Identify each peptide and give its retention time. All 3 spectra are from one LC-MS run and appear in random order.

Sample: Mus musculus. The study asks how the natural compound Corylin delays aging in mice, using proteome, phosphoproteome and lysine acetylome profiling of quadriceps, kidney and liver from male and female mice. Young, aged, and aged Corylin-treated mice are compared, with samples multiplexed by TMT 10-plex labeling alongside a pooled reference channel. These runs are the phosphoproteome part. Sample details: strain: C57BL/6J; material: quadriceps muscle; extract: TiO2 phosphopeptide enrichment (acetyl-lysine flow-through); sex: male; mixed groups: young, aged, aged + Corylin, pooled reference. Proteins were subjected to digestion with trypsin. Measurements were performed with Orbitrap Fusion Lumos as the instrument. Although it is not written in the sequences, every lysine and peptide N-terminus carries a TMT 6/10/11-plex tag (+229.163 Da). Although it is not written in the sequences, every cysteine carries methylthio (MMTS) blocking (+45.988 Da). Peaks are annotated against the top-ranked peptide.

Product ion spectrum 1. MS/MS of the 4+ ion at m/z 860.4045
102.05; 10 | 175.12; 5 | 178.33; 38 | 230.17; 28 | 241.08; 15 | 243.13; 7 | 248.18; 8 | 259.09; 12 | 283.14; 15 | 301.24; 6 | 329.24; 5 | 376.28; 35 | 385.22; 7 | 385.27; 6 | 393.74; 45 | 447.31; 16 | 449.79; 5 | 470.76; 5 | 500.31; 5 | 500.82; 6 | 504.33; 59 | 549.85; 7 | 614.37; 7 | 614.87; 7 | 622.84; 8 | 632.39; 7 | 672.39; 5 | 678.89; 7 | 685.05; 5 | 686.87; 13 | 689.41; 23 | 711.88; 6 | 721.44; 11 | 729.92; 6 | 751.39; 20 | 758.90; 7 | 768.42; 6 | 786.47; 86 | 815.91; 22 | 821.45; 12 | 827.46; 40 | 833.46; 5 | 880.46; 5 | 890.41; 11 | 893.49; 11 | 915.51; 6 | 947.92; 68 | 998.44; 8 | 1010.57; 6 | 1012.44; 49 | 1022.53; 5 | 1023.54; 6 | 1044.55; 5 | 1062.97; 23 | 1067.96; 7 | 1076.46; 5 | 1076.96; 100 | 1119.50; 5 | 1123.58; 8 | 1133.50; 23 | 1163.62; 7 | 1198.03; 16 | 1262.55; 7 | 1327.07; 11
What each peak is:
376.28: y1
447.31: y2
504.33: y3
632.39: y4
689.41: y5
786.47: y6
393.74: y6^2
915.51: y7
1044.55: y8
329.24: b1
622.84: b9^2
686.87: b10^2
751.39: b11^2
815.91: b12^2
890.41: b13^2
947.92: b14^2
1012.44: b15^2
1076.96: b16^2
1133.50: b17^2
1198.03: b18^2
1262.55: b19^2
1327.07: b20^2
672.39: y5-17
385.22: y6-17^2
1067.96: b16-18^2
301.24: a1
241.08: internal EE-18
243.13: internal EL
259.09: internal EE
283.14: internal PGQ
102.05: imm. E
230.17: tag ion
Proposed sequence: VTEGTIREEQEECDEELEEEPGQGAK [99%]
Elution time: 63.1 minutes

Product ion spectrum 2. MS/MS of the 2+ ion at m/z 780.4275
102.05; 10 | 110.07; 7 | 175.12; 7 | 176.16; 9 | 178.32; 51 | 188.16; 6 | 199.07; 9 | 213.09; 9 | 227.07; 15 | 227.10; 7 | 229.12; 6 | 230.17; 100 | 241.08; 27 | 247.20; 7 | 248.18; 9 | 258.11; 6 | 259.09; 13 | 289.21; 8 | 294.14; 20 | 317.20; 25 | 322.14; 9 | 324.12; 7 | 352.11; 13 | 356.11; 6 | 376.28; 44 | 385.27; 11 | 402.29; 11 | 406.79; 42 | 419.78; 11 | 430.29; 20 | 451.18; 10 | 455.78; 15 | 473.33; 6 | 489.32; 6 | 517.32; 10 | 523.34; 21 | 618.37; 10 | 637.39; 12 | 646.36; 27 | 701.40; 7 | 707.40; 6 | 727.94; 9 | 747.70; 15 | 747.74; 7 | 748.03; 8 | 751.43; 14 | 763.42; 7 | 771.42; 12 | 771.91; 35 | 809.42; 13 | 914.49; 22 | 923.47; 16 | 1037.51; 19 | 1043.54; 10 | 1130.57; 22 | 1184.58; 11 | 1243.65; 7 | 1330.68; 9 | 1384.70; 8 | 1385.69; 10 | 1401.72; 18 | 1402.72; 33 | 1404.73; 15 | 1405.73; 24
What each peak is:
376.28: y1
523.34: y2
637.39: y3
751.43: y4
914.49: y5
1043.54: y6
1130.57: y7
1243.65: y8
317.20: b1
430.29: b2
517.32: b3
646.36: b4
809.42: b5
923.47: b6
1037.51: b7
1184.58: b8
289.21: a1
402.29: a2
489.32: a3
618.37: a4
771.42: precursor-18^2
771.91: precursor-17^2
102.05: imm. E
230.17: tag ion
Proposed sequence: SLSEYNNFK [99%]
Elution time: 49.0 minutes

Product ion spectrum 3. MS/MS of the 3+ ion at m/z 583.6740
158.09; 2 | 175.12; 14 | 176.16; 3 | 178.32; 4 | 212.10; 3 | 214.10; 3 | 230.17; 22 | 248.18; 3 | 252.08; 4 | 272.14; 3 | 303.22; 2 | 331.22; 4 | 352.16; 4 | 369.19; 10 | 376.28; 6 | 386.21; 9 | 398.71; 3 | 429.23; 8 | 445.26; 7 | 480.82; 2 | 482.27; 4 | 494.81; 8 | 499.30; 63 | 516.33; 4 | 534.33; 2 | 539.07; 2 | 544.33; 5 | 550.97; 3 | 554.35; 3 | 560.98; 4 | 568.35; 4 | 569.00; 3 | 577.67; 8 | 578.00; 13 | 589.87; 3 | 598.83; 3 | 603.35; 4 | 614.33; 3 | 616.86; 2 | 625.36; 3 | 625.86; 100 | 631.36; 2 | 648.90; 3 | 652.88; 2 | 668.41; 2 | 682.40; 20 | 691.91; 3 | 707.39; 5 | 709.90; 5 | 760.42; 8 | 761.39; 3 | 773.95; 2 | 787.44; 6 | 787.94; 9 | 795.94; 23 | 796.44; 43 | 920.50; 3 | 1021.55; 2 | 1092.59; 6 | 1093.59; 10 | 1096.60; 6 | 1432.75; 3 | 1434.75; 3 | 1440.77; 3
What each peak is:
175.12: y1
386.21: y3
499.30: y4
614.33: y5
761.39: y6
603.35: y8^2
652.88: y9^2
709.90: y10^2
331.22: b1
445.26: b2
544.33: b3
631.36: b4
494.81: b5^2
568.35: b6^2
625.86: b7^2
682.40: b8^2
158.09: y1-17
272.14: y2-17
369.19: y3-17
482.27: y4-17
616.86: b7-18^2
303.22: a1
516.33: a3
577.67: precursor-18^3
578.00: precursor-17^3
212.10: internal PN
707.39: internal SKFD
230.17: tag ion
Proposed sequence: TNVSKFDLPNR [99%]
Elution time: 44.9 minutes